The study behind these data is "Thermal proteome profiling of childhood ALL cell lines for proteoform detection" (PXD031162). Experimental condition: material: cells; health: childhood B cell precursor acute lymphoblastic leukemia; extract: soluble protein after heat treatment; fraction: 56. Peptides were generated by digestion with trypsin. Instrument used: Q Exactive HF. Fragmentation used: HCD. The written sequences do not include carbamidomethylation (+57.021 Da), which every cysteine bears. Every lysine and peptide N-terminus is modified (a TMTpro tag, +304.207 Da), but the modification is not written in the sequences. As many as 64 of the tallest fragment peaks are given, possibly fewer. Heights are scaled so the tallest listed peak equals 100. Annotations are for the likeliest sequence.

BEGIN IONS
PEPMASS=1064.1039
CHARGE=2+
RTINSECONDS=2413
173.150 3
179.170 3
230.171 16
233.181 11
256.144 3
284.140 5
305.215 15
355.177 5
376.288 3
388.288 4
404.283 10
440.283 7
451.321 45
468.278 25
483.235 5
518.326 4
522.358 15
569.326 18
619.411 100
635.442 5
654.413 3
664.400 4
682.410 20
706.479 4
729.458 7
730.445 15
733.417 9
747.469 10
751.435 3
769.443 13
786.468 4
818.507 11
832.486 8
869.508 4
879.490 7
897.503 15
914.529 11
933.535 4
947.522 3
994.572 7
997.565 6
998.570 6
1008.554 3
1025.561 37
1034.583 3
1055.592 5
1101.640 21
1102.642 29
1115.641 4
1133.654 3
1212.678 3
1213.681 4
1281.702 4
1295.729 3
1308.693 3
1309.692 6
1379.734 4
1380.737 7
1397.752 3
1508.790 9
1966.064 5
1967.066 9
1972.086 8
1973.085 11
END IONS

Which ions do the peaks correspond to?
y1 at 451.321, y2 at 522.358, y3 at 635.442, y4 at 706.479, y6 at 994.572, y9 at 1295.729, b1 at 404.283, b2 at 518.326, b4 at 733.417, b5 at 832.486, b6 at 933.535, b7 at 1034.583, b8 at 1133.654, b8-H2O at 1115.641, a1 at 376.288, prec-NH3^2 at 1055.592, cleaved tag at 305.215

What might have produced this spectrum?
VNSQVTTVCQALAK
Chance of being right: 90%
Next best: none
Probable second peptide in the scan: YTLSQQPWAQPAK, 2+, precursor 1063.60. Ions: b2 at 569.326, y3 at 619.411, b3 at 682.410, y4 at 747.469, b4 at 769.443, y5 at 818.507, b5 at 897.503, b6 at 1025.561, y7 at 1101.640, b8 at 1308.693, b9 at 1379.734